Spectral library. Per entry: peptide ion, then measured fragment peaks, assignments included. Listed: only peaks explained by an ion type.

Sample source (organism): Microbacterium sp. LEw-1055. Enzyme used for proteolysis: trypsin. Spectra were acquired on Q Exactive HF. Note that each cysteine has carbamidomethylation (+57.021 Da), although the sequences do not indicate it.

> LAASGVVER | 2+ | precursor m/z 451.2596
72.081 13 immonium V
84.045 1 immonium E-H2O
86.097 100 immonium L/I
112.088 1 immonium R-NH3
115.087 4 int AA-CO
141.066 1 int AS-H2O
143.082 1 int AA
145.061 1 int SG
157.134 31 a2
158.093 1 y1-NH3
159.077 2 int AS
175.119 19 y1
185.129 24 b2
229.119 2 int VE
244.128 2 int SGV
256.165 1 b3
287.137 1 y2-NH3
386.202 1 y3-NH3
403.231 4 y3
559.321 5 y5
646.355 6 y6
717.389 10 y7
788.427 2 y8
Probability: 99%